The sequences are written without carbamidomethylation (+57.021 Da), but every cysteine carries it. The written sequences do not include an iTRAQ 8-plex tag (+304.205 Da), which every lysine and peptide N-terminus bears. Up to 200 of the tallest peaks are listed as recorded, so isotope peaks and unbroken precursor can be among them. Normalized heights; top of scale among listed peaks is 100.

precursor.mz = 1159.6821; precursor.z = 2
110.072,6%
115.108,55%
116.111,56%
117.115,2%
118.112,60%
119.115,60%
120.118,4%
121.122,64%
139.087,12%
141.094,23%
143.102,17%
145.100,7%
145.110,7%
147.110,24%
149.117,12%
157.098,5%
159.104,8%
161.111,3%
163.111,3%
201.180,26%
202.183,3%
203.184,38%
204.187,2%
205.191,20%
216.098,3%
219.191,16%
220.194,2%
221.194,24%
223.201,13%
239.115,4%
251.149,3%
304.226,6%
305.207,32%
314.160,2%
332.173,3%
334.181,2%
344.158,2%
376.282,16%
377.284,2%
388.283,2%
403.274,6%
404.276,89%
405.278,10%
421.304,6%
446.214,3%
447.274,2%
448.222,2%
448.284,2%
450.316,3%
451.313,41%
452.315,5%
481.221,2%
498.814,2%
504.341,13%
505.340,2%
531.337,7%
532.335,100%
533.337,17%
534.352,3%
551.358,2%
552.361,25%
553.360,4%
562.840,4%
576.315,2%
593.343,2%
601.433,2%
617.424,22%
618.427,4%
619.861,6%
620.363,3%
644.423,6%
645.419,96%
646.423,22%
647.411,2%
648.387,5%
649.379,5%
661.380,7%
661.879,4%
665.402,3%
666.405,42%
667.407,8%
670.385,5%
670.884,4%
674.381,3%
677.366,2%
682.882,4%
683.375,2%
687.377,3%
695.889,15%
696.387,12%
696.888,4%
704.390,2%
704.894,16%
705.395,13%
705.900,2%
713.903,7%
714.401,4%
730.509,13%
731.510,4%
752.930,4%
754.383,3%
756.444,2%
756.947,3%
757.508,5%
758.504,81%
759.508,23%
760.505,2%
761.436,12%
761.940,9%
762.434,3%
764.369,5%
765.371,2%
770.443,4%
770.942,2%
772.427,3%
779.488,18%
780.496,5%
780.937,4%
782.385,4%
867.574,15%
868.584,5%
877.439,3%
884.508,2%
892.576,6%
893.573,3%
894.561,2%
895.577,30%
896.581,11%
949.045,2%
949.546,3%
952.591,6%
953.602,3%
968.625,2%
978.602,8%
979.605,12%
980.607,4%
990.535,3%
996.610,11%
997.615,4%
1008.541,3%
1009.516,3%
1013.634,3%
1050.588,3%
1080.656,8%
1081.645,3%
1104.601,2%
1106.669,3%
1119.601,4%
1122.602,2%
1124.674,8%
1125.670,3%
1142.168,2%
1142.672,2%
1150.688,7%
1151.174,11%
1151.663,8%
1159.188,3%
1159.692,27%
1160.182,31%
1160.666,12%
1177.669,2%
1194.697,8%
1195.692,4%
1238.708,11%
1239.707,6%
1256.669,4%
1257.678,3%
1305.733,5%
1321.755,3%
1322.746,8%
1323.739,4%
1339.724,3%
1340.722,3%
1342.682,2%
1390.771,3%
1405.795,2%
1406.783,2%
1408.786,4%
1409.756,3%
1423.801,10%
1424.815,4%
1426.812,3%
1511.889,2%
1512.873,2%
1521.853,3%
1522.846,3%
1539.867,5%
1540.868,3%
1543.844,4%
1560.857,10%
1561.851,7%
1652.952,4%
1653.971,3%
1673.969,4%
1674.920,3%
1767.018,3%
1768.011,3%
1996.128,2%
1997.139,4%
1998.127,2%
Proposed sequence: VQLLHTQNTSLINTK (99%)
PTMs: only the fixed ones
Elemental formula: C88[13C]14H176N28[15N]2O30
Error: -3.6 ppm
Share of listed intensity explained: 69%
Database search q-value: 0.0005
Measured neutral mass: 2317.350 Da
Annotation: b2 = 532.335, b3 = 645.419, b1 = 404.276, b4 = 758.504, reporter ion = 121.122, reporter ion = 118.112, reporter ion = 119.115, reporter ion = 116.111, reporter ion = 115.108, y3 = 666.405, y1 = 451.313, b5 = 895.577, y2 = 552.361, b4 iso1 = 759.508, a3 = 617.424, b3 iso1 = 646.423, y4 = 779.488, b2 iso1 = 533.337, a1 = 376.282, b10-H2O²⁺ = 704.894, a5 = 867.574, b10-H2O²⁺ iso1 = 705.395, a4 = 730.509, a2 = 504.341, y6 = 979.605, b11-H2O²⁺ = 761.436, b5 iso1 = 896.581, b8 = 1238.708, p-NH3²⁺ = 1151.174, b6 = 996.610, y11 = 1560.857, y10 = 1423.801, b1 iso1 = 405.278, b11-H2O²⁺ iso1 = 761.940, y8 = 1194.697, y7 = 1080.656, b6-H2O = 978.602, y9 = 1322.746, b7 = 1124.674, y3 iso1 = 667.407, b10²⁺ = 713.903, y11 iso1 = 1561.851, b9-H2O²⁺ = 661.380, p-H2O²⁺ = 1150.688, y5 = 892.576, immonium H = 110.072, b8²⁺ = 619.861, b8 iso1 = 1239.707, b9²⁺ = 670.385, a5 iso1 = 868.584, y4 iso1 = 780.496, b11 = 1539.867, y9-NH3 = 1305.733, y1 iso1 = 452.315, y3-NH3 = 649.379, y3-H2O = 648.387, y11-NH3 = 1543.844, b12 = 1652.952, y10 iso1 = 1424.815, a3 iso1 = 618.427, b10-H2O = 1408.786, b9-H2O²⁺ iso1 = 661.879, y8 iso1 = 1195.692, b7²⁺ = 562.840, b6 iso1 = 997.615, a4 iso1 = 731.510, y2 iso1 = 553.360, b10²⁺ iso1 = 714.401, y12 = 1673.969, y6 iso1 = 980.607, b9²⁺ iso1 = 670.884, reporter ion = 120.118, y11²⁺ = 780.937, b11²⁺ = 770.443, y9 iso1 = 1323.739, b7 iso1 = 1125.670, b11-H2O = 1521.853, internal LH = 251.149, y14-NH3²⁺ = 949.546, b13 iso1 = 1768.011, y2-H2O = 534.352, internal NT = 216.098, b8²⁺ iso1 = 620.363, b10-NH3 = 1409.756, b9-H2O = 1321.755, b11-H2O iso1 = 1522.846, b13 = 1767.018, b10 = 1426.812, b7-H2O = 1106.669, b11 iso1 = 1540.868, y5 iso1 = 893.573, y11-NH3²⁺ = 772.427, b11²⁺ iso1 = 770.942, b10-H2O²⁺ iso2 = 705.900, reporter ion = 117.115, y10-H2O = 1405.795, y8-NH3 = 1177.669, y14-H2O²⁺ = 949.045, a1 iso1 = 377.284, b4 iso2 = 760.505, a2 iso1 = 505.340

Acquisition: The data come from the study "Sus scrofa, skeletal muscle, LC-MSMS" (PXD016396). The sample material stems from Sus scrofa domesticus. Protein digestion was performed with trypsin. Spectra were acquired by HCD fragmentation; the instrument was Orbitrap Fusion.